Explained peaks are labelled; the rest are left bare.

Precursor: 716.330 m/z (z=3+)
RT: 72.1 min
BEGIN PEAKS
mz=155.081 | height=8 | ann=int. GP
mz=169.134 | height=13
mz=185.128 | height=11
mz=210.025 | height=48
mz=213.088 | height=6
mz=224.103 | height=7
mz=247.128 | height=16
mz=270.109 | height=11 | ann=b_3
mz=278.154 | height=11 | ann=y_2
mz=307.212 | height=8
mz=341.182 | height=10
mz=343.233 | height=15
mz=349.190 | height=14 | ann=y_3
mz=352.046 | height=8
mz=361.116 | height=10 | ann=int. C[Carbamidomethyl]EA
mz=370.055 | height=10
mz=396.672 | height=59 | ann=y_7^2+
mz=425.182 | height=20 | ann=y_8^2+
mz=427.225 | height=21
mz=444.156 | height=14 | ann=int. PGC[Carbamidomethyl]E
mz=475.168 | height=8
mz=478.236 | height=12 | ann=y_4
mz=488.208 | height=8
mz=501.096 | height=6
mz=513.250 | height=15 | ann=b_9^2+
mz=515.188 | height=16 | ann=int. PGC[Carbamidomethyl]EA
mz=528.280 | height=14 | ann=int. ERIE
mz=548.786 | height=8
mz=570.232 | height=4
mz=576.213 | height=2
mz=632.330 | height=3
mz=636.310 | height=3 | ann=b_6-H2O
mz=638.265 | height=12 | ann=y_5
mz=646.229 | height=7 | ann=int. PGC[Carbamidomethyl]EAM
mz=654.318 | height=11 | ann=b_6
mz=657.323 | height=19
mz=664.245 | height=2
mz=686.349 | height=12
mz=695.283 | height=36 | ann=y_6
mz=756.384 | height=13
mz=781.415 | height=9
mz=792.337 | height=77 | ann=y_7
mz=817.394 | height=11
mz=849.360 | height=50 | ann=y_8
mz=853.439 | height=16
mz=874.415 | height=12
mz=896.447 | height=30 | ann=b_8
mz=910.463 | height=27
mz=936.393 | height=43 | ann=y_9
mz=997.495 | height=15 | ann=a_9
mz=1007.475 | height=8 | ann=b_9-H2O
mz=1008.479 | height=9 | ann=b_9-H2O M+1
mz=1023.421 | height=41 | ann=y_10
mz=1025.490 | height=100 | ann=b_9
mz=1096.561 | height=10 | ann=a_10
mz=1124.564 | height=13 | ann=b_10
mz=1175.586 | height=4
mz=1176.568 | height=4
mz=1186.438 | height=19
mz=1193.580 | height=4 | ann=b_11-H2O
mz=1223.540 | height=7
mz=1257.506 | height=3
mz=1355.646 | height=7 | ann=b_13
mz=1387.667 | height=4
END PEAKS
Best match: DGPVERIEEVSSGPGC[Carbamidomethyl]EAMK
Estimated probability: 99%
Modified residues: carbamidomethylation on C16; Elemental formula: C87H143N25O34S2; Theoretical neutral mass: 2145.9671 Da; Explained intensity: 64%; Cleavages seen: 13 of 19; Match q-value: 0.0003; Protein's organism: Salmo salar; Neutral mass: 2145.968 Da; Stretches of unproven order: D1-P3, V4-R6, I7-E8, M19-K20

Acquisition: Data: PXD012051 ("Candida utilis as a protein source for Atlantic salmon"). The sample was obtained from Salmo salar. Sample details: material: blood plasma. Digestion of the proteins employed trypsin. Spectra from Q Exactive.